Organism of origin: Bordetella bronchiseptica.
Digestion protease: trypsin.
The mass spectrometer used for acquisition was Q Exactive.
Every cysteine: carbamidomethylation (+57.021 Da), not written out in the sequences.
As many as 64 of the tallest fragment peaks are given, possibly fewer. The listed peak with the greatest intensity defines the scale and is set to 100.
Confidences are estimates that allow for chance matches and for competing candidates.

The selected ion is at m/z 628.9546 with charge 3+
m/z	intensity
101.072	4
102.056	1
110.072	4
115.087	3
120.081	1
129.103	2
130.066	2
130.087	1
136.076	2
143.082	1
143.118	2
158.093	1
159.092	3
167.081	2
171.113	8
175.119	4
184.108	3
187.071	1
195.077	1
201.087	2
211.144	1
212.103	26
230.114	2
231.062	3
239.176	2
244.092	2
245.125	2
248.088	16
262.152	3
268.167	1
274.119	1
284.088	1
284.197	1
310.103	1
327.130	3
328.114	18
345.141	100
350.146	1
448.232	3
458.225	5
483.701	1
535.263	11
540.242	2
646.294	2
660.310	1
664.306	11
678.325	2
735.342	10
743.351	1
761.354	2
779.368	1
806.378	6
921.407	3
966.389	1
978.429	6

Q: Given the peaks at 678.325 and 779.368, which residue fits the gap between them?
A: gap=101.043; residue=threonine (T); residue mass=101.048

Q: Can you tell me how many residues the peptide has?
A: Length: 18 residues.

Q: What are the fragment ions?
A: 175.119 y1, 262.152 y2, 448.232 y3, 535.263 y4, 664.306 y5, 735.342 y6, 806.378 y7, 921.407 y8, 978.429 y9, 211.144 b2, 678.325 b7, 779.368 b8, 540.242 b11++, 158.093 y1-NH3, 245.125 y2-NH3, 646.294 y5-H2O, 660.310 b7-H2O, 761.354 b8-H2O, 244.092 internal GDA, 350.146 internal PDH, 101.072 Q immonium, 102.056 E immonium, 110.072 H immonium, 159.092 W immonium

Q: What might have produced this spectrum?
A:
1. LPDHGGTTQGDAAESWSR, probability 0.99

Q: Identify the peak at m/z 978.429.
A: The annotation at m/z 978.429 is y9, which stands for the last 9 residues (GDAAESWSR), charge 1+.

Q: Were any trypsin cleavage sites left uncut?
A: None present.

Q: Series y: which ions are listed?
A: y1, y2, y3, y4, y5, y6, y7, y8 and y9.

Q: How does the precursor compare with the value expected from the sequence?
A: From the calculated m/z, 628.9539, an error of +1.1 ppm follows.